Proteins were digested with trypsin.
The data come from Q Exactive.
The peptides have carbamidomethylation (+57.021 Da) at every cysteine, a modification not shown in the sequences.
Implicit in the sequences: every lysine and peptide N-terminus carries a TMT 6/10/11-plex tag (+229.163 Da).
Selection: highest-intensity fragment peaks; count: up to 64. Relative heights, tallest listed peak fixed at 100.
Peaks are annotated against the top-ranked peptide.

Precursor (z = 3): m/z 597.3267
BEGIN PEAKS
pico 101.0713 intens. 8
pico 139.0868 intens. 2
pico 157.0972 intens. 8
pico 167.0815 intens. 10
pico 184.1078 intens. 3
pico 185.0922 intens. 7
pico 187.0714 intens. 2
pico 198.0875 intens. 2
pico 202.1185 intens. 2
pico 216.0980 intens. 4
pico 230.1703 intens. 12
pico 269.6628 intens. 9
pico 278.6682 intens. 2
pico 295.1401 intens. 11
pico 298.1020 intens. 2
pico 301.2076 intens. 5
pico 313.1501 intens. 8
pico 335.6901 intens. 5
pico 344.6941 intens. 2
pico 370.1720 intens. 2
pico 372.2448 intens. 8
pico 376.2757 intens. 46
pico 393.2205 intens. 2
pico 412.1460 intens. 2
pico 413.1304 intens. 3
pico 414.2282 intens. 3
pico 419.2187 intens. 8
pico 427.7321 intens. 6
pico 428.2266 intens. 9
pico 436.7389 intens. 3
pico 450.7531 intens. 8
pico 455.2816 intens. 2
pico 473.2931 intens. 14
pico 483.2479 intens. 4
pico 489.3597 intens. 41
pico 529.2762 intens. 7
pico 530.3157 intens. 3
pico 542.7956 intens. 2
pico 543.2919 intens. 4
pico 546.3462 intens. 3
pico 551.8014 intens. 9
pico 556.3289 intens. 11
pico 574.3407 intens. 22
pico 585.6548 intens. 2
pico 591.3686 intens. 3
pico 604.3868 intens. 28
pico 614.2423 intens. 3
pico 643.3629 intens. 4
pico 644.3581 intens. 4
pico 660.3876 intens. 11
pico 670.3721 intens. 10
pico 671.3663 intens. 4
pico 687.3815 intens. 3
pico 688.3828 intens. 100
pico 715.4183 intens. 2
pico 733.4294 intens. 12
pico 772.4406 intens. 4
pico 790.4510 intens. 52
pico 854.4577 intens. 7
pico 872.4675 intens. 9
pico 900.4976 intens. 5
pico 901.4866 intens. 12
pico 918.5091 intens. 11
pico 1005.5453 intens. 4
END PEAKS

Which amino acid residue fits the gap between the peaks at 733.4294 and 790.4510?
The interval measures 57.0216 and matches glycine (G), residue mass 57.0215.

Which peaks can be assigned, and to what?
{"y1": 376.28, "y2": 489.36, "y3": 604.39, "y4": 733.43, "y5": 790.45, "y6": 918.51, "y7": 1005.55, "y8^2": 551.80, "b1": 301.21, "b2": 372.24, "b3": 473.29, "b4": 574.34, "b5": 688.38, "b7": 872.47, "y4-H2O": 715.42, "y5-H2O": 772.44, "y6-H2O": 900.50, "y6-NH3": 901.49, "y6-H2O^2": 450.75, "y8-H2O^2": 542.80, "y8-NH3^2": 543.29, "b3-H2O": 455.28, "b4-H2O": 556.33, "b5-H2O": 670.37, "b7-H2O": 854.46, "a4": 546.35, "a5": 660.39, "internal-PS-CO": 157.10, "internal-PS-H2O": 167.08, "internal-PS": 185.09, "internal-GE": 187.07, "internal-TN-H2O": 198.09, "internal-TN": 216.10, "internal-TNP-H2O": 295.14, "internal-TNP": 313.15, "internal-PSQG": 370.17, "internal-PSQGED": 614.24, "imm. Q": 101.07, "whole tag": 230.17}

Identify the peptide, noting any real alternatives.
1. AATTNPSQGEDLK	confident

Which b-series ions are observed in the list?
b1, b2, b3, b4, b5 and b7.